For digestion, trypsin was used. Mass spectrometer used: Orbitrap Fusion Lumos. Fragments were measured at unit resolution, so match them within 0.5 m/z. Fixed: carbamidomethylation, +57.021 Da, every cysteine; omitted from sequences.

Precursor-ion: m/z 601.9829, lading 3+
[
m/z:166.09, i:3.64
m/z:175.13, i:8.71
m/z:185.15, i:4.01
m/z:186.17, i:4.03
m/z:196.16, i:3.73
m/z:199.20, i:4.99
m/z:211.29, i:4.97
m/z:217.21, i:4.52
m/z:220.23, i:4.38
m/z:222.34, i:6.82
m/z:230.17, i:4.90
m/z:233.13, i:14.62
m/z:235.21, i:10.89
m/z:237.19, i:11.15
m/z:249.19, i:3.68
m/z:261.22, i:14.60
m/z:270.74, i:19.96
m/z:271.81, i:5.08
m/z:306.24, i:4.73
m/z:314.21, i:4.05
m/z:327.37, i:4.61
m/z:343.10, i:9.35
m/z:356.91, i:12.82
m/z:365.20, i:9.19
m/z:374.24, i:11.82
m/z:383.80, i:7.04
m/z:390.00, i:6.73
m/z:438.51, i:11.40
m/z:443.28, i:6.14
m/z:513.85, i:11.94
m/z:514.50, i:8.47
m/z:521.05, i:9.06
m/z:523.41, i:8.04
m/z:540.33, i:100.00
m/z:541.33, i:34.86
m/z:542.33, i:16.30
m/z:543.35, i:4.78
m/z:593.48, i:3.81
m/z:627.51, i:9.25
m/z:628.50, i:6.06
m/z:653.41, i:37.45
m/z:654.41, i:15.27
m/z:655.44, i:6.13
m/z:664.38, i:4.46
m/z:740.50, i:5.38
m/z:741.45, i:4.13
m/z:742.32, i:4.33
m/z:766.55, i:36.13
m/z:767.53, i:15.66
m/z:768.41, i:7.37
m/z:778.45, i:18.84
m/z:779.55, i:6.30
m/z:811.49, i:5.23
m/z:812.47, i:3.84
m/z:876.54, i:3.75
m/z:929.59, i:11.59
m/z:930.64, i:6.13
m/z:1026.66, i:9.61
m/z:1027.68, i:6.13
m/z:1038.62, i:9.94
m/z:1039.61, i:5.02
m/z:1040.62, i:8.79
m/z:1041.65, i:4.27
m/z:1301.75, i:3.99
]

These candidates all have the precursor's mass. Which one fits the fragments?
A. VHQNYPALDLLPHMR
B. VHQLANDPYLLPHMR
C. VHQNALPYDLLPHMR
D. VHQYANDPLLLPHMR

Candidate B, VHQLANDPYLLPHMR. Matched b and y ions stand at 13 for A, 20 for B, 14 for C and 14 for D.

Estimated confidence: 0.99
Assignments: 175.13 (y1); 306.24 (y2); 443.28 (y3); 222.34 (y3^2+); 540.33 (y4); 270.74 (y4^2+); 653.41 (y5); 327.37 (y5^2+); 766.55 (y6); 383.80 (y6^2+); 929.59 (y7); 1026.66 (y8); 513.85 (y8^2+); 343.10 (y8^3+); 237.19 (b2); 365.20 (b3); 778.45 (b7); 390.00 (b7^2+); 438.51 (b8^2+); 1038.62 (b9); 523.41 (y13^3+ or y4-NH3); 541.33 (y4 13C); 654.41 (y5 13C); 767.53 (y6 13C); 779.55 (b7 13C); 930.64 (y7 13C); 1027.68 (y8 13C); 1039.61 (b9 13C)